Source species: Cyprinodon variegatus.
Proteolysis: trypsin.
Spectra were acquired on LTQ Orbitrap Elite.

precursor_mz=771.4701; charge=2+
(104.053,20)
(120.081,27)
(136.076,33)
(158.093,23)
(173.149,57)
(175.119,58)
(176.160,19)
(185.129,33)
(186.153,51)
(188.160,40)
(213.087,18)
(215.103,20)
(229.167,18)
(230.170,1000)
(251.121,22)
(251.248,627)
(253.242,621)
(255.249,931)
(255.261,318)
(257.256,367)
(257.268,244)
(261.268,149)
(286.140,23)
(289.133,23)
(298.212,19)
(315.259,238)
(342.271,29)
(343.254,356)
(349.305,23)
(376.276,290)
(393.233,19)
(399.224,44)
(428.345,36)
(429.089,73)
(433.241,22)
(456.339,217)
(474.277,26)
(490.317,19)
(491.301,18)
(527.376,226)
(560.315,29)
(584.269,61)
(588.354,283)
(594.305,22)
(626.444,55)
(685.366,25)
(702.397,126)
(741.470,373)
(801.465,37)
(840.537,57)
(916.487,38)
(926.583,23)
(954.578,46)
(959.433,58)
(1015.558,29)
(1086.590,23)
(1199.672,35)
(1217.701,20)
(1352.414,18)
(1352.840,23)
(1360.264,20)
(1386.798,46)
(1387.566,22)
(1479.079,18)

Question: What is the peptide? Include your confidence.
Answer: [+229.1629]-IIAVDVNPDK[+229.1629]
Confidence: 99%
Alternatives: none found

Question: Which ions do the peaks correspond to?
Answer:
230.17  intact tag
286.14  int AVD
315.26  a1
343.25  b1
376.28  y1
399.22  int IAVD
428.35  a2
456.34  b2
474.28  y2-NH3
491.30  y2
527.38  b3
588.35  y3
626.44  b4
685.37  y4-NH3
702.40  y4
741.47  b5
801.47  y5
840.54  b6
916.49  y6
926.58  a7
954.58  b7
1015.56  y7
1086.59  y8
1199.67  y9